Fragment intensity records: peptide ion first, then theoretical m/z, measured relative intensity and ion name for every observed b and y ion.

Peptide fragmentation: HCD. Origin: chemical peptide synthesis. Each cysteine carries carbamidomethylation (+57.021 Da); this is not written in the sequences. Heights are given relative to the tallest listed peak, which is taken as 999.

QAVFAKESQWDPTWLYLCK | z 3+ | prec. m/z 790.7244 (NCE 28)
	{"mz": 147.113, "int": 120} "y1"
	{"mz": 200.103, "int": 220} "b2"
	{"mz": 299.171, "int": 210} "b3"
	{"mz": 307.143, "int": 270} "y2"
	{"mz": 420.228, "int": 170} "y3"
	{"mz": 540.781, "int": 420} "y8++"
	{"mz": 583.291, "int": 300} "y4"
	{"mz": 691.334, "int": 50} "y10++"
	{"mz": 696.375, "int": 250} "y5"
	{"mz": 861.446, "int": 50} "b8"
	{"mz": 882.454, "int": 260} "y6"
	{"mz": 927.448, "int": 80} "y14++"
	{"mz": 962.967, "int": 60} "y15++"
	{"mz": 983.502, "int": 160} "y7"
	{"mz": 989.505, "int": 70} "b9"
	{"mz": 1036.501, "int": 160} "y16++"
	{"mz": 1080.555, "int": 999} "y8"
	{"mz": 1086.035, "int": 160} "y17++"
	{"mz": 1121.554, "int": 50} "y18++"
	{"mz": 1195.582, "int": 330} "y9"
	{"mz": 1290.611, "int": 80} "b11"
	{"mz": 1381.661, "int": 120} "y10"

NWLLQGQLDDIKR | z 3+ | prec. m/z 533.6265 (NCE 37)
	{"mz": 175.119, "int": 462} "y1"
	{"mz": 208.653, "int": 43} "y3++"
	{"mz": 266.166, "int": 32} "y4++"
	{"mz": 301.130, "int": 462} "b2"
	{"mz": 303.214, "int": 193} "y2"
	{"mz": 323.680, "int": 43} "y5++"
	{"mz": 380.222, "int": 97} "y6++"
	{"mz": 414.214, "int": 344} "b3"
	{"mz": 416.298, "int": 451} "y3"
	{"mz": 472.762, "int": 161} "y8++"
	{"mz": 527.298, "int": 32} "b4"
	{"mz": 531.325, "int": 494} "y4"
	{"mz": 536.791, "int": 118} "y9++"
	{"mz": 593.333, "int": 129} "y10++"
	{"mz": 646.352, "int": 687} "y5"
	{"mz": 649.875, "int": 54} "y11++"
	{"mz": 712.378, "int": 11} "b6"
	{"mz": 759.436, "int": 601} "y6"
	{"mz": 887.495, "int": 150} "y7"
	{"mz": 944.516, "int": 999} "y8"
	{"mz": 1072.575, "int": 204} "y9"
	{"mz": 1185.659, "int": 75} "y10"

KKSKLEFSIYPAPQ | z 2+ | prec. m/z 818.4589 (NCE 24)
	{"mz": 147.076, "int": 60} "y1"
	{"mz": 244.129, "int": 999} "y2"
	{"mz": 257.197, "int": 10} "b2"
	{"mz": 315.166, "int": 40} "y3"
	{"mz": 412.219, "int": 320} "y4"
	{"mz": 472.324, "int": 10} "b4"
	{"mz": 575.282, "int": 110} "y5"
	{"mz": 585.408, "int": 20} "b5"
	{"mz": 612.853, "int": 30} "b10++"
	{"mz": 661.379, "int": 40} "b11++"
	{"mz": 688.366, "int": 10} "y6"
	{"mz": 696.898, "int": 120} "b12++"
	{"mz": 714.451, "int": 30} "b6"
	{"mz": 745.424, "int": 70} "b13++"
	{"mz": 754.411, "int": 30} "y13++"
	{"mz": 775.398, "int": 20} "y7"
	{"mz": 861.519, "int": 50} "b7"
	{"mz": 922.467, "int": 10} "y8"
	{"mz": 948.551, "int": 10} "b8"
	{"mz": 1061.635, "int": 100} "b9"
	{"mz": 1224.699, "int": 320} "b10"
	{"mz": 1321.751, "int": 20} "b11"
	{"mz": 1379.721, "int": 20} "y12"
	{"mz": 1392.789, "int": 460} "b12"

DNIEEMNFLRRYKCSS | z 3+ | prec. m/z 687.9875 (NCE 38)
	{"mz": 106.050, "int": 30} "y1"
	{"mz": 193.082, "int": 20} "y2"
	{"mz": 230.077, "int": 919} "b2"
	{"mz": 343.161, "int": 40} "b3"
	{"mz": 353.113, "int": 70} "y3"
	{"mz": 478.740, "int": 10} "y7++"
	{"mz": 481.208, "int": 40} "y4"
	{"mz": 535.282, "int": 10} "y8++"
	{"mz": 608.816, "int": 40} "y9++"
	{"mz": 665.838, "int": 70} "y10++"
	{"mz": 731.358, "int": 390} "y11++"
	{"mz": 791.378, "int": 20} "b12++"
	{"mz": 795.879, "int": 709} "y12++"
	{"mz": 800.372, "int": 60} "y6"
	{"mz": 860.401, "int": 999} "y13++"
	{"mz": 916.943, "int": 380} "y14++"

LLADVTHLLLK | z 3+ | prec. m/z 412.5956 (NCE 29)
	{"mz": 147.113, "int": 410} "y1"
	{"mz": 227.175, "int": 330} "b2"
	{"mz": 260.197, "int": 220} "y2"
	{"mz": 298.213, "int": 10} "b3"
	{"mz": 312.216, "int": 100} "y5++"
	{"mz": 362.739, "int": 220} "y6++"
	{"mz": 373.281, "int": 160} "y3"
	{"mz": 375.711, "int": 20} "b7++"
	{"mz": 412.274, "int": 340} "y7++"
	{"mz": 469.787, "int": 410} "y8++"
	{"mz": 486.365, "int": 210} "y4"
	{"mz": 505.306, "int": 999} "y9++"
	{"mz": 561.848, "int": 210} "y10++"
	{"mz": 623.424, "int": 330} "y5"
	{"mz": 724.472, "int": 589} "y6"
	{"mz": 750.414, "int": 280} "b7"
	{"mz": 823.540, "int": 180} "y7"
	{"mz": 863.499, "int": 140} "b8"
	{"mz": 938.567, "int": 220} "y8"
	{"mz": 976.583, "int": 20} "b9"
	{"mz": 1009.604, "int": 80} "y9"

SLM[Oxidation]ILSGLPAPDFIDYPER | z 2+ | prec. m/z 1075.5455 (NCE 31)
	{"mz": 175.119, "int": 30} "y1"
	{"mz": 201.123, "int": 10} "b2"
	{"mz": 348.159, "int": 180} "b3"
	{"mz": 401.214, "int": 80} "y3"
	{"mz": 461.243, "int": 120} "b4"
	{"mz": 564.278, "int": 280} "y4"
	{"mz": 574.327, "int": 40} "b5"
	{"mz": 661.359, "int": 10} "b6"
	{"mz": 679.305, "int": 20} "y5"
	{"mz": 718.380, "int": 70} "b7"
	{"mz": 792.389, "int": 10} "y6"
	{"mz": 831.464, "int": 40} "b8"
	{"mz": 939.457, "int": 120} "y7"
	{"mz": 1151.537, "int": 100} "y9"
	{"mz": 1222.574, "int": 30} "y10"
	{"mz": 1319.627, "int": 999} "y11"
	{"mz": 1432.711, "int": 80} "y12"
	{"mz": 1489.732, "int": 140} "y13"
	{"mz": 1576.764, "int": 200} "y14"
	{"mz": 1689.848, "int": 70} "y15"
	{"mz": 1802.932, "int": 20} "y16"

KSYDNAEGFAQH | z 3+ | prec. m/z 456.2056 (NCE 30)
	{"mz": 156.077, "int": 999} "y1"
	{"mz": 216.134, "int": 90} "b2"
	{"mz": 251.624, "int": 120} "y4++"
	{"mz": 280.135, "int": 40} "y5++"
	{"mz": 284.135, "int": 170} "y2"
	{"mz": 304.637, "int": 70} "b5++"
	{"mz": 340.156, "int": 40} "b6++"
	{"mz": 355.172, "int": 609} "y3"
	{"mz": 379.198, "int": 120} "b3"
	{"mz": 494.225, "int": 390} "b4"
	{"mz": 502.241, "int": 230} "y4"
	{"mz": 542.241, "int": 80} "b10++"
	{"mz": 559.262, "int": 959} "y5"
	{"mz": 608.267, "int": 509} "b5"
	{"mz": 679.305, "int": 549} "b6"
	{"mz": 688.305, "int": 200} "y6"
	{"mz": 865.369, "int": 80} "b8"

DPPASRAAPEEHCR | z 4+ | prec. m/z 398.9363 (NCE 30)
	{"mz": 175.119, "int": 170} "y1"
	{"mz": 213.087, "int": 100} "b2"
	{"mz": 236.608, "int": 240} "y3++"
	{"mz": 301.129, "int": 100} "y4++"
	{"mz": 310.140, "int": 20} "b3"
	{"mz": 335.150, "int": 220} "y2"
	{"mz": 414.177, "int": 260} "y6++"
	{"mz": 428.535, "int": 150} "y11+++"
	{"mz": 460.886, "int": 999} "y12+++"
	{"mz": 472.209, "int": 320} "y3"
	{"mz": 601.251, "int": 210} "y4"
	{"mz": 606.781, "int": 220} "y10++"
	{"mz": 642.299, "int": 759} "y11++"
	{"mz": 690.826, "int": 110} "y12++"
	{"mz": 730.294, "int": 150} "y5"
	{"mz": 827.346, "int": 110} "y6"

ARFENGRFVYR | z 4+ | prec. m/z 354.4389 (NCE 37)
	{"mz": 175.119, "int": 962} "y1"
	{"mz": 228.146, "int": 999} "b2"
	{"mz": 338.182, "int": 740} "y2"
	{"mz": 370.714, "int": 37} "y5++"
	{"mz": 375.214, "int": 296} "b3"
	{"mz": 399.224, "int": 518} "y6++"
	{"mz": 416.215, "int": 74} "b7++"
	{"mz": 437.251, "int": 370} "y3"
	{"mz": 456.246, "int": 407} "y7++"
	{"mz": 504.257, "int": 204} "b4"
	{"mz": 520.767, "int": 55} "y8++"
	{"mz": 584.319, "int": 611} "y4"
	{"mz": 594.301, "int": 111} "y9++"
	{"mz": 675.321, "int": 19} "b6"

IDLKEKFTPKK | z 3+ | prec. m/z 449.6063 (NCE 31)
	{"mz": 147.113, "int": 280} "y1"
	{"mz": 229.118, "int": 210} "b2"
	{"mz": 275.208, "int": 60} "y2"
	{"mz": 342.202, "int": 10} "b3"
	{"mz": 372.261, "int": 220} "y3"
	{"mz": 374.739, "int": 10} "y6++"
	{"mz": 473.308, "int": 130} "y4"
	{"mz": 503.308, "int": 220} "y8++"
	{"mz": 559.850, "int": 490} "y9++"
	{"mz": 599.340, "int": 60} "b5"
	{"mz": 600.853, "int": 40} "b10++"
	{"mz": 617.364, "int": 999} "y10++"
	{"mz": 620.377, "int": 80} "y5"
	{"mz": 727.435, "int": 20} "b6"
	{"mz": 748.472, "int": 80} "y6"
	{"mz": 877.514, "int": 170} "y7"
	{"mz": 1005.609, "int": 40} "y8"